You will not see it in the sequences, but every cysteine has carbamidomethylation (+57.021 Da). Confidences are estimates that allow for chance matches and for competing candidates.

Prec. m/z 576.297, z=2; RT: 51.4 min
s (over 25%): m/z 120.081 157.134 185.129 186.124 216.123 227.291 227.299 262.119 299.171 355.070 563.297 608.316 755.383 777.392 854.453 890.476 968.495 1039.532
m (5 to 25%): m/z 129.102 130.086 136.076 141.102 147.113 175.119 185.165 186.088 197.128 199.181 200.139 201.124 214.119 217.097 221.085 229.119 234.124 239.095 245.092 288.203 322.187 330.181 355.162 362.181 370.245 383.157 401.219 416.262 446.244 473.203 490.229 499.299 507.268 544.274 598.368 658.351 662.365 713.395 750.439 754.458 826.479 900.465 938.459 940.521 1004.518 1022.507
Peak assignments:
120.08: imm(F)
175.12: y1
234.12: a2
245.09: b2-NH3
262.12: b2
288.20: y2
416.26: y4
473.20: b4-NH3
490.23: b4
499.30: y5-CH4SO
563.30: y5
598.37: y6-CH4SO
662.37: y6
713.40: y7-CH4SO
777.39: y7
826.48: y8-CH4SO
890.48: y8
940.52: y9-CH4SO
1004.52: y9
Rank 1: FNLDVM(+15.99)GALR
Match confidence: very strong
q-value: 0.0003
Termini: one end was not made by the enzyme
Order not shown by the fragments: G7-A8

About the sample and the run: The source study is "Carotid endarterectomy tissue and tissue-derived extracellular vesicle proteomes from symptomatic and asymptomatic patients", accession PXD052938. The biological material was derived from Homo sapiens. Enzyme: trypsin. MS/MS on Orbitrap Exploris 480, fragmentation by HCD.